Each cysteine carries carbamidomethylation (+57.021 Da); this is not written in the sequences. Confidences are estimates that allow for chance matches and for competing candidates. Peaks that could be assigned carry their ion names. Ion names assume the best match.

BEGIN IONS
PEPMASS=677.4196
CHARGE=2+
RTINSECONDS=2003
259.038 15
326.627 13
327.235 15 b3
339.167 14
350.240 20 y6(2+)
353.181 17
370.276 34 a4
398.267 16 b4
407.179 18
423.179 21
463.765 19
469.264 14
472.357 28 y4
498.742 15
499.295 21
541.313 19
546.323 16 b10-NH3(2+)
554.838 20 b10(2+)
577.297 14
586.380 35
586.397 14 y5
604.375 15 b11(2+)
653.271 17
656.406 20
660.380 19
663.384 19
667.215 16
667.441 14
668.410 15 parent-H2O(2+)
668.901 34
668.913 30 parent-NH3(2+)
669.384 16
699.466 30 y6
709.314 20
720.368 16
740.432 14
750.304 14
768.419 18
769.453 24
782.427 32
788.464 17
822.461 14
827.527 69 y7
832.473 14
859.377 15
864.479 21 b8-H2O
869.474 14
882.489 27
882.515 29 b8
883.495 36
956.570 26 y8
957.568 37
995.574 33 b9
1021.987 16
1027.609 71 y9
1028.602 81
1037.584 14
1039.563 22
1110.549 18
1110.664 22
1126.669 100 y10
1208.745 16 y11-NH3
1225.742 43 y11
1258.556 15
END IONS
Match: KVVAEQLNLLVK, confident, 99%
Modified residues: none
Elemental formula: C62H112N16O17
Precursor mass error: -10.7 ppm
Explained intensity: 43%
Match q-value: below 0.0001

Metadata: Experimental condition: organism: Macaca fascicularis; material: sperm. The digestion used trypsin. Spectrometer: timsTOF Pro.